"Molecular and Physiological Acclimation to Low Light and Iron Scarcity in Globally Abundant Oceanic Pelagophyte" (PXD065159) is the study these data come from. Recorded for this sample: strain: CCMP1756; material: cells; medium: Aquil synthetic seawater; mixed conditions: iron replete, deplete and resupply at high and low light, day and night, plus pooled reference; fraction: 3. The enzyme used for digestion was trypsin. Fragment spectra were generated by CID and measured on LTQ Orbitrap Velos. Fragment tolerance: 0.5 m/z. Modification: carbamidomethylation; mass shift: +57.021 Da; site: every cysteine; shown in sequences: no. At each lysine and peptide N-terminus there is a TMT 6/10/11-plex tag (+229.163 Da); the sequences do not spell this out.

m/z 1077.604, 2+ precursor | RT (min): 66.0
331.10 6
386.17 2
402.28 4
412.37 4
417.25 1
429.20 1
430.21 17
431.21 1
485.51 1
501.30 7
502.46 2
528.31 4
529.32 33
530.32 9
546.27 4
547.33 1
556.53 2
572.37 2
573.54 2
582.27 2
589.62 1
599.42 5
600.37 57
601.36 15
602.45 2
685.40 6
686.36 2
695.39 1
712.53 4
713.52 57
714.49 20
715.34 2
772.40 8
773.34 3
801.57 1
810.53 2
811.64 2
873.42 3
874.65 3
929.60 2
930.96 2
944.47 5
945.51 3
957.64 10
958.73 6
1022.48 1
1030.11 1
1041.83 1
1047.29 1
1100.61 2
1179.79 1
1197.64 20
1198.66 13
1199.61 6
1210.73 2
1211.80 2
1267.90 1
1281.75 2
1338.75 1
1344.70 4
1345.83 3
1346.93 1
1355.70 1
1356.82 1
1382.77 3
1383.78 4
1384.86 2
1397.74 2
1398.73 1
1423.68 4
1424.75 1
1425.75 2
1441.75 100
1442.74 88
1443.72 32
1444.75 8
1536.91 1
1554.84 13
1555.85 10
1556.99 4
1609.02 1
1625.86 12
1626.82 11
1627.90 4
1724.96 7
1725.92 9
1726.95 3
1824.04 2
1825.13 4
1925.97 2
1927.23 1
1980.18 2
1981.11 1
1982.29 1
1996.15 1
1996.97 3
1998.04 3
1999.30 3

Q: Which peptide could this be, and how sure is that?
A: TVVALPFPGVATPEEIER
Confidence in the match: 99%

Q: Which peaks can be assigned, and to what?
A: 331.10 = b1; 402.28 = a2; 412.37 = b2-H2O; 417.25 = y3; 430.21 = b2; 431.21 = b2 iso1; 501.30 = a3; 528.31 = y4-H2O; 529.32 = b3; 530.32 = b3 iso1; 546.27 = y4; 547.33 = y4 iso1; 572.37 = a4; 582.27 = b4-H2O; 599.42 = y11^2+; 600.37 = b4; 601.36 = b4 iso1; 685.40 = a5; 712.53 = y13-H2O^2+; 713.52 = b5; 714.49 = b5 iso1; 772.40 = y6; 773.34 = y6 iso1; 810.53 = b6; 873.42 = y7; 944.47 = y8; 945.51 = y8 iso1; 957.64 = b7; 958.73 = b7 iso1; 1197.64 = y11; 1198.66 = y11 iso1; 1210.73 = b10; 1211.80 = b10 iso1; 1281.75 = b11; 1344.70 = y12; 1345.83 = y12 iso1; 1382.77 = b12; 1423.68 = y13-H2O; 1441.75 = y13; 1442.74 = y13 iso1; 1554.84 = y14; 1555.85 = y14 iso1; 1625.86 = y15; 1626.82 = y15 iso1; 1724.96 = y16

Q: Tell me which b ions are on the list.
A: b1, b2, b3, b4, b5, b6, b7, b10, b11 and b12.